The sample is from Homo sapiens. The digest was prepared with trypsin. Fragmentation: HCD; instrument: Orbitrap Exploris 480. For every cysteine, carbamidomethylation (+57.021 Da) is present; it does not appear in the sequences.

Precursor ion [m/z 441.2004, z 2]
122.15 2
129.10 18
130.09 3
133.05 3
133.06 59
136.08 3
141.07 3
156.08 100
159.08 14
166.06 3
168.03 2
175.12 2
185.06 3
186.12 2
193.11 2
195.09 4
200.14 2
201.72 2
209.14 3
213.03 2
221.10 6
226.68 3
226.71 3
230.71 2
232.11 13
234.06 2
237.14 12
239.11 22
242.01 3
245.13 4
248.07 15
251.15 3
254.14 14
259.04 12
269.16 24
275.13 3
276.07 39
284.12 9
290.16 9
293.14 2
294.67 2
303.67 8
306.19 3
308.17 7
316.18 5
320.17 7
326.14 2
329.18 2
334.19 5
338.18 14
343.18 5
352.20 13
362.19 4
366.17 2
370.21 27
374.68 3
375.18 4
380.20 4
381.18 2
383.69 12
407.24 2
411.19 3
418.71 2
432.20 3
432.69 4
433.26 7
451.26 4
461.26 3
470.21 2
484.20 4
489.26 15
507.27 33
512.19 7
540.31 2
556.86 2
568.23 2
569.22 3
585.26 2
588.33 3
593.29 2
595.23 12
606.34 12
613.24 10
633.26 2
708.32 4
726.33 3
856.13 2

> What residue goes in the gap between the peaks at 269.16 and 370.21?
The spacing comes out at 101.05. That corresponds to threonine (T), residue mass 101.05.

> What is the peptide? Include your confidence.
DCVHTLH - 0.99

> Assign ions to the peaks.
y1: 156.08
y2: 269.16
y3: 370.21
y4: 507.27
y4++: 254.14
y5: 606.34
y5++: 303.67
y6++: 383.69
b2: 276.07
b4: 512.19
b5: 613.24
b6: 726.33
y2-H2O: 251.15
y3-H2O: 352.20
y4-H2O: 489.26
y4-H2O++: 245.13
y5-H2O: 588.33
y5-H2O++: 294.67
y6-H2O++: 374.68
b5-H2O: 595.23
b6-H2O: 708.32
a2: 248.07
a4: 484.20
p-H2O++: 432.20
p-NH3++: 432.69
int VH-CO: 209.14
int HT-H2O: 221.10
int VH: 237.14
int HT: 239.11
int VHT-H2O: 320.17
int VHT: 338.18
int VHTL: 451.26